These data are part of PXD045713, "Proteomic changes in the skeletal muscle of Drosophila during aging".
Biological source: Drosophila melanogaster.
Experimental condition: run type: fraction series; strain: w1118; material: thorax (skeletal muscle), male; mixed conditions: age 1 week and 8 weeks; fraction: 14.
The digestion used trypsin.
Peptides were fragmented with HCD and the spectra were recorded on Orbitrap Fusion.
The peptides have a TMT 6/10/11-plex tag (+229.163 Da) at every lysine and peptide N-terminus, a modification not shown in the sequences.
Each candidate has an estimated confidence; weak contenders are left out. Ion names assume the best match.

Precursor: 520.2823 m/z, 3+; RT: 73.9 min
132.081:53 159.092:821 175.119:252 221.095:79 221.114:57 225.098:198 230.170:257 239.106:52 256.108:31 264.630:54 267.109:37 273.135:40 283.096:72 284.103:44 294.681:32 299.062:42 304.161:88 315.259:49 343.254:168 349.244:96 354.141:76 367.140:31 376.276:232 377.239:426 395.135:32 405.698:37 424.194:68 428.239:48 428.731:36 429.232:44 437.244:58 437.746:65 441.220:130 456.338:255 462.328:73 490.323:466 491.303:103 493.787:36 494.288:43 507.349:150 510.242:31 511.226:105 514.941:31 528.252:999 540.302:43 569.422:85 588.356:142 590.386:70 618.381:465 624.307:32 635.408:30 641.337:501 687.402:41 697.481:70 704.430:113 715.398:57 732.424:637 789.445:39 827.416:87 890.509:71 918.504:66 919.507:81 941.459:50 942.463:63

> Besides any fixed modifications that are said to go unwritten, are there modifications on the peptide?
No, there is none to report.

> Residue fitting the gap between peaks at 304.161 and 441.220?
The separation is 137.059, consistent with histidine (H) at residue mass 137.059.

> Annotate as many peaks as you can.
528.252 y4; 159.092 Imm-W; 732.424 b4; 641.337 y5; 490.323 b2; 618.381 b3; 377.239 b1; 230.170 intact tag; 175.119 y1; 225.098 int SH; 441.220 y3; 704.430 a4; 511.226 y4-NH3; 349.244 a1; 304.161 y2; 827.416 y6; 354.141 int SHE; 462.328 a2; 890.509 a5; 590.386 a3; 424.194 y3-NH3; 918.504 b5; 715.398 b4-NH3; 221.114 y3 2+; 264.630 y4 2+; 941.459 y7; 267.109 int HE; 405.698 y6-NH3 2+; 624.307 y5-NH3; 510.242 y4-H2O

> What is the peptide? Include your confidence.
1. FLQNWISHER	confident, 99%

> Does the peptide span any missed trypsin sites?
No, none.